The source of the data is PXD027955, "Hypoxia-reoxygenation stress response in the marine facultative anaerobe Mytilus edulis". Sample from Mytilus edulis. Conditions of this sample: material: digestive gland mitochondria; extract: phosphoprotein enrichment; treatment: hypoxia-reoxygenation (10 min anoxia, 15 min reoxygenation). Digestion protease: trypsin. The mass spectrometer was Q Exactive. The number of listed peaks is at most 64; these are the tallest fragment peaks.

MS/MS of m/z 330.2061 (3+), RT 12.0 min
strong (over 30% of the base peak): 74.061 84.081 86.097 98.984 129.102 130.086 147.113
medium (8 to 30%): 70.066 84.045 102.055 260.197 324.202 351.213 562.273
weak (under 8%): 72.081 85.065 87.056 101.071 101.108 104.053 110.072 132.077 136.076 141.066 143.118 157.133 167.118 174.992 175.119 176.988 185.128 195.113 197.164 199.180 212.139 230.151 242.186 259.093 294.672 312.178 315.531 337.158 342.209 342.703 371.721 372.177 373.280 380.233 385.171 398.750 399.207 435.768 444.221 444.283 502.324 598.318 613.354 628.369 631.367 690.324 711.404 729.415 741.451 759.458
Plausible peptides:
#1 TKKEELLK - tentative
#2 TKKEEIIK - tentative
Observed mass: 987.596 Da
Fragment ions (top candidate): 84.081 imm. K-NH3, 86.097 imm. L/I, 129.102 y1-H2O, 74.061 y1^2, 130.086 y1-NH3, 147.113 y1, 84.045 imm. E-H2O, 260.197 y2, 102.055 imm. E, 324.202 p-H2O^3, 631.367 y5, 444.283 y7^2, 759.458 y6, 371.721 y6-NH3^2, 435.768 y7-NH3^2, 380.233 y6^2, 373.280 y3, 729.415 b6, 101.108 imm. K, 230.151 b2, 613.354 y5-H2O, 502.324 y4, 372.177 internal EEL, 212.139 b2-H2O, 711.404 b6-H2O, 741.451 y6-H2O, 259.093 internal EE, 598.318 b5-H2O, 242.186 y2-H2O